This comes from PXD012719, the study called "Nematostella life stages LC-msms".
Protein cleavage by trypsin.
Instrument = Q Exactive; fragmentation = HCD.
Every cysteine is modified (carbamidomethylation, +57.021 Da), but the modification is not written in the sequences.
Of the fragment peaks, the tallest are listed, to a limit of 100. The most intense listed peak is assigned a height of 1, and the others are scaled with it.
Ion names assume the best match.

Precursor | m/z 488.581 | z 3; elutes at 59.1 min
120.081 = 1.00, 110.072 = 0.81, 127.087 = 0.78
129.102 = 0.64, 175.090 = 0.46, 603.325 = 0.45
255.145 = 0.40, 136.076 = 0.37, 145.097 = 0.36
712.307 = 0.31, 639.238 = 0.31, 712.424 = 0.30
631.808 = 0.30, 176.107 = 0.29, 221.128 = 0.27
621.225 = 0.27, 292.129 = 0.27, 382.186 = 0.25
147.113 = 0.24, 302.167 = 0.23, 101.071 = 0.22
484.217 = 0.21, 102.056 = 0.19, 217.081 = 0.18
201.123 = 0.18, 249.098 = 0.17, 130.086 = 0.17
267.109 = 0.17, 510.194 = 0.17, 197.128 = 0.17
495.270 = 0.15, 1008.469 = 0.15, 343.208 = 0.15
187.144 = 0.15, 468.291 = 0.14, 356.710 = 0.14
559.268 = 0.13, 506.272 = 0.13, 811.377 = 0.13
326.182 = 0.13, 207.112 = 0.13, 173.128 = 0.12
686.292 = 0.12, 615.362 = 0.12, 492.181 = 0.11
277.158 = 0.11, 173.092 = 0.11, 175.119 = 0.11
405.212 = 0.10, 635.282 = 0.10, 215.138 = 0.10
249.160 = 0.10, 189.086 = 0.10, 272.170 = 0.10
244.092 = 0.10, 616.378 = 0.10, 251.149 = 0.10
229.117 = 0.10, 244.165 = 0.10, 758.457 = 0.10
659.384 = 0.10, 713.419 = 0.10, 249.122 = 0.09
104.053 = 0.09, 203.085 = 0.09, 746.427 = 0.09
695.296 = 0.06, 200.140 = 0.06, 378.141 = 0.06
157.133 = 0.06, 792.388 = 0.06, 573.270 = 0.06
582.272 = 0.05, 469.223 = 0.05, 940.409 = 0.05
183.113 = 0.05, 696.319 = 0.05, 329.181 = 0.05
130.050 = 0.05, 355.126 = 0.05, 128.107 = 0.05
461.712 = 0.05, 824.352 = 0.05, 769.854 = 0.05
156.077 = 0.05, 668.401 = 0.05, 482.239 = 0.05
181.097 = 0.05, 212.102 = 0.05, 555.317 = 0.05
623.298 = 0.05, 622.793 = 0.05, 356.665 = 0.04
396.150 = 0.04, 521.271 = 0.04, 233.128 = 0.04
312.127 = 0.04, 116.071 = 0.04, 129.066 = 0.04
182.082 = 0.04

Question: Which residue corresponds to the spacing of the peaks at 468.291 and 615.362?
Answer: Measured gap 147.071 versus residue mass 147.068: a match to phenylalanine (F).

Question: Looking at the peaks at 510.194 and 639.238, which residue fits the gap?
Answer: The step is 129.044; glutamate (E) has residue mass 129.043 and matches it.

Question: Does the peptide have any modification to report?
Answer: No, none.

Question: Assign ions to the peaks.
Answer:
147.113 y1
468.291 y4
615.362 y5
712.424 y6
356.710 y6 2+
267.109 b2
396.150 b3
510.194 b4
639.238 b5
129.102 y1-H2O
130.086 y1-NH3
200.140 y2-H2O
201.123 y2-NH3
249.098 b2-H2O
378.141 b3-H2O
492.181 b4-H2O
621.225 b5-H2O
102.056 a1
382.186 internal PFH
495.270 internal LPFH
110.072 immonium H
120.081 immonium F

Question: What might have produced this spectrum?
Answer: EHENELPFHIAK
Confidence in the match: 0.99
Alternatives: none close